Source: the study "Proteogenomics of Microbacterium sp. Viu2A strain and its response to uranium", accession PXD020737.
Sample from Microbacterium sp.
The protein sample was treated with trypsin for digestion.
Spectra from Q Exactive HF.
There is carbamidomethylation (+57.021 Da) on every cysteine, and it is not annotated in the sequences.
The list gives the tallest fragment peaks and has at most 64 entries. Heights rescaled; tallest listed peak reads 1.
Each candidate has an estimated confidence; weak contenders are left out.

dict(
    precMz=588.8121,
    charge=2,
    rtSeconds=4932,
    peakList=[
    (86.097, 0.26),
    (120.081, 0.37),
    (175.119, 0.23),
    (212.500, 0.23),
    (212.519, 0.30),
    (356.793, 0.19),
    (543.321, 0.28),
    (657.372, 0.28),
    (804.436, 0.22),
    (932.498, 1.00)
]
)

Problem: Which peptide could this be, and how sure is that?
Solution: FPGAFNPLSAR (0.99)

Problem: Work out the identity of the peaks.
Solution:
932.498: y9
120.081: immonium F
543.321: y5
657.372: y6
86.097: immonium L/I
175.119: y1
804.436: y7

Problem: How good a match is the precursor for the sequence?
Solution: The error is +0.8 ppm, given a calculated m/z of 588.8116.

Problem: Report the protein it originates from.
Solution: Methylisocitrate lyase (NS220_12160, A0A147EVG9, Microbacterium testaceum), residues 27 to 37; it is shared, with other genes numbering 2.